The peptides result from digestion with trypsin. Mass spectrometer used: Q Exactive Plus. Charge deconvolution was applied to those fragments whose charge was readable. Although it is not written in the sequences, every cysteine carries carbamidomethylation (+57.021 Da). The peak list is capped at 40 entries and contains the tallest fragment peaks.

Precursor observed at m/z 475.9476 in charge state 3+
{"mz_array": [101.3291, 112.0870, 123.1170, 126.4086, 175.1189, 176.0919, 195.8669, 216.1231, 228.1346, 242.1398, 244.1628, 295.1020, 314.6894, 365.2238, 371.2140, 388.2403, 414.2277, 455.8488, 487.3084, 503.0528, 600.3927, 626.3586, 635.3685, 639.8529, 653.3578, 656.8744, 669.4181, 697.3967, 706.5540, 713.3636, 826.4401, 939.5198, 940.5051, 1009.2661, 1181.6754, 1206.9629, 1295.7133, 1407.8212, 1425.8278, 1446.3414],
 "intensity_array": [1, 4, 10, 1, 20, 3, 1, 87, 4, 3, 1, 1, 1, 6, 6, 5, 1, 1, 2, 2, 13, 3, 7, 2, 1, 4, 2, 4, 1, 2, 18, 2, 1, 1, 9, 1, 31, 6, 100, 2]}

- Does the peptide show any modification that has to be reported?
  No, none.

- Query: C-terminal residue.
  Arginine, R.

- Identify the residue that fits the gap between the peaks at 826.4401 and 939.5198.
  They sit 113.0797 apart, and that matches leucine or isoleucine (L/I) (residue mass 113.0841).

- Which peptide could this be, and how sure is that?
  INLRAEELVGRR - 0.99

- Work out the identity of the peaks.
  112.0870 → R-NH3 immonium
175.1189 → y1
228.1346 → b2
365.2238 → y6²⁺
371.2140 → y3-NH3
388.2403 → y3
487.3084 → y4
600.3927 → y5
626.3586 → b11²⁺
656.8744 → y11²⁺
697.3967 → b6
826.4401 → b7
939.5198 → b8
1181.6754 → y10-NH3
1295.7133 → y11-NH3
1425.8278 → precursor

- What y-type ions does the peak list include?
  y1, y3, y4, y5, y6 and y11.

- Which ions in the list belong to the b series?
  b2, b6, b7, b8 and b11.

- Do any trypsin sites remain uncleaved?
  2 missed, following R4 and R11.